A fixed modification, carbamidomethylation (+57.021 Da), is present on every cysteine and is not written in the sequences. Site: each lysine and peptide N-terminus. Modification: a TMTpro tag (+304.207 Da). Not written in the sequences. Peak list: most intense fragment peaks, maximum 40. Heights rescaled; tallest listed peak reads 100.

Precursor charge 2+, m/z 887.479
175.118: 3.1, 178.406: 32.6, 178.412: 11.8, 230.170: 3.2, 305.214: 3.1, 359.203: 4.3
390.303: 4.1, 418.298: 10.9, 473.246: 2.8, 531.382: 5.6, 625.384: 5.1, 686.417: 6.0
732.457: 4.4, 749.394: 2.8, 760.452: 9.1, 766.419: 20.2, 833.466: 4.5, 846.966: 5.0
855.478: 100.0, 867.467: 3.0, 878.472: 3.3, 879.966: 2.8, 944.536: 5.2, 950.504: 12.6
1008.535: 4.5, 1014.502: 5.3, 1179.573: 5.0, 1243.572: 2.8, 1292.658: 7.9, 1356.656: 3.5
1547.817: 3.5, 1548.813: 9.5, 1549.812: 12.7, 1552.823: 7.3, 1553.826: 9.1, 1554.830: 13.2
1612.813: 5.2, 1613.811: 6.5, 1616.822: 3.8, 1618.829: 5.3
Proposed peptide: LLNDM(+15.99)TPPVNPSR
Certainty: almost certain, 99%
Mods: oxidation on M5
Protein: Calnexin (CANX, P27824)
Protein positions: 262-274
Protein's organism: Homo sapiens
Observed mass: 1772.943 Da
Residues whose order the peaks leave open: N3-D4, P7-V9, P11-S12
Fragment matches: {"175.118": "y1", "305.214": "whole tag", "359.203": "y3", "390.303": "a1", "418.298": "b1", "473.246": "y4", "531.382": "b2", "732.457": "a4", "749.394": "y7-NH3", "760.452": "b4", "766.419": "y7", "855.478": "prec-CH4SO^2", "867.467": "y8", "878.472": "prec-H2O^2", "944.536": "b6-CH4SO", "950.504": "y9-CH4SO", "1008.535": "b6", "1014.502": "y9", "1179.573": "y11-CH4SO", "1243.572": "y11", "1292.658": "y12-CH4SO", "1356.656": "y12"}

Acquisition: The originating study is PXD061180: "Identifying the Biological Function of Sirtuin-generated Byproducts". Source species: Homo sapiens. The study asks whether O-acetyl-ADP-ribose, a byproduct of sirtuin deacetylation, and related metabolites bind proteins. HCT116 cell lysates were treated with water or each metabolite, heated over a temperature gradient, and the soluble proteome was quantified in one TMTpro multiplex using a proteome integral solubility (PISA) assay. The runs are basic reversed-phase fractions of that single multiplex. Sample conditions: strain: HCT116; material: cell lysate; extract: soluble fraction after 48-58 °C heat gradient; multiplexed treatments: water control, O-acetyl-ADP-ribose, ADP-ribose, nicotinamide, NAD, AMP (1 mM each). The peptides come from proteins digested with trypsin. The instrument was Orbitrap Fusion Lumos, and the fragmentation method was HCD.